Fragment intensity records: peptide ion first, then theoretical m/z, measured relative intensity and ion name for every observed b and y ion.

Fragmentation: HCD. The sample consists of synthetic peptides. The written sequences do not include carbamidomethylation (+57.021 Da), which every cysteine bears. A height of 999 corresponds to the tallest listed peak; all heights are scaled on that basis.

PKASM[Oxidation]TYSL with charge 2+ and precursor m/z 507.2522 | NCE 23
132.102 328 y1
219.134 999 y2
226.155 142 b2
297.192 25 b3
316.657 10 b6++
382.197 78 y3
398.189 165 b7++
441.705 469 b8++
483.245 38 y4
531.260 101 b5
630.280 16 y5
632.307 171 b6
717.312 19 y6
788.349 45 y7
795.371 896 b7
882.403 455 b8
916.444 60 y8

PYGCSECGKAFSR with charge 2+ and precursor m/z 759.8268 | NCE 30
175.119 146 y1
261.123 255 b2
262.151 83 y2
318.145 231 b3
409.219 140 y3
478.175 135 b4
480.257 248 y4
521.243 127 y9++
601.258 129 y10++
629.769 937 y11++
665.373 181 y6
694.250 70 b6
711.300 875 y12++
825.404 331 y7
954.446 205 y8
1039.397 129 b9
1041.478 391 y9
1201.509 196 y10
1257.503 59 b11
1258.530 999 y11
1421.594 290 y12

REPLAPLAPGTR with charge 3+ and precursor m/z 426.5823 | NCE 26
175.119 26 y1
215.624 285 y4++
251.143 27 y5++
276.167 4 y2
284.166 36 b5++
286.151 38 b2
332.692 248 b6++
333.188 159 y3
356.211 230 y7++
383.204 52 b3
389.235 22 b7++
424.753 6 b8++
430.241 822 y4
496.288 257 b4
501.278 446 y5
567.325 999 b5
614.362 188 y6
711.415 226 y7
777.462 185 b7
782.452 16 y8
848.499 94 b8

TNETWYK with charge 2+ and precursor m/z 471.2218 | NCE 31
147.113 763 y1
216.098 557 b2
310.176 999 y2
345.140 147 b3
446.188 29 b4
496.255 464 y3
597.303 538 y4
726.346 729 y5
840.389 472 y6

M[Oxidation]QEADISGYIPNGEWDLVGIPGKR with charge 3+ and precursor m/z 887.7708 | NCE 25
175.119 63 y1
276.101 358 b2
405.144 270 b3
420.277 50 y8++
457.288 495 y4
476.181 144 b4
477.790 23 y9++
570.372 28 y5
570.830 53 y10++
591.208 249 b5
627.394 280 y6
663.862 41 y12++
704.292 189 b6
720.883 14 y13++
726.462 114 y7
769.410 999 y14++
791.324 56 b7
825.952 168 y15++
839.546 70 y8
848.345 84 b8
907.483 59 y16++
935.994 270 y17++
954.573 77 y9
979.510 541 y18++
1011.409 207 b9
1036.052 130 y19++
1093.566 218 y20++
1124.493 212 b10
1129.084 250 y21++
1140.652 61 y10
1193.605 217 y22++
1326.716 36 y12
1440.759 24 y13
1537.812 311 y14